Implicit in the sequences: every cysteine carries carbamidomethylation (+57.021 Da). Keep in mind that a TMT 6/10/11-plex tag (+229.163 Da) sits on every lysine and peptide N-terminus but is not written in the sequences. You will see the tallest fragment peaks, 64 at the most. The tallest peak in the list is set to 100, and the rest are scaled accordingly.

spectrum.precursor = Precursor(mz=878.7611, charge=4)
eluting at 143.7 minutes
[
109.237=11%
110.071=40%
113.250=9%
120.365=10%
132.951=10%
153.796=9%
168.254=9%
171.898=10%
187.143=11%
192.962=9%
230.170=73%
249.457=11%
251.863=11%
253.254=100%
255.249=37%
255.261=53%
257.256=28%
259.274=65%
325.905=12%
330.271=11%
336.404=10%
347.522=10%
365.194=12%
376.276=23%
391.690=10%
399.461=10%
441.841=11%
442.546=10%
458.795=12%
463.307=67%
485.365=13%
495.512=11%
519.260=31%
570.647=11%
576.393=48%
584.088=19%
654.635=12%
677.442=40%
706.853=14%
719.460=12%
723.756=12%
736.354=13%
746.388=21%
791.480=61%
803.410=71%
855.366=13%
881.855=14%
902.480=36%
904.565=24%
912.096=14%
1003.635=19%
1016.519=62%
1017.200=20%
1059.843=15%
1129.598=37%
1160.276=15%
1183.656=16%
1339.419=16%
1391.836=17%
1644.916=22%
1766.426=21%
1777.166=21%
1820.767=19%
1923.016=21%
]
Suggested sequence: SSDINGVNLHFKPIGPSSTVVLNTLSK (99%)
Precursor mass error: +3.8 ppm; Matched intensity: 44%; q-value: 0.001; Source protein: Galectin (MGAL_10B009328, A0A8B6G7F6); Protein positions: 67-93; Species: Mytilus galloprovincialis; Measured neutral mass: 3511.015 Da
Fragment matches:
ion	m/z
imm(H)	110.071
intact tag	230.170
internal NLH	365.194
y1	376.276
y2	463.307
b3	519.260
y3	576.393
y4	677.442
b5	746.388
y5	791.480
b6	803.410
b7	902.480
y6	904.565
y7	1003.635
b8	1016.519
b9	1129.598

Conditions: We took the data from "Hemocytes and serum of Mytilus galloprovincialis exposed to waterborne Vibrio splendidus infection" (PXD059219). Taxonomy: Mytilus galloprovincialis. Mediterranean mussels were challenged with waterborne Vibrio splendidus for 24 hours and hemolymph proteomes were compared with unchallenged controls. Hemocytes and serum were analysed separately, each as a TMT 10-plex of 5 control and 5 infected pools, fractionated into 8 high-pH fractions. Conditions of this sample: run type: fraction series; material: hemocytes; tmt mix: 5 control and 5 Vibrio splendidus infected pools; fraction: high pH fraction 8. Peptides were produced with trypsin as the protease. Source instrument: LTQ Orbitrap Elite.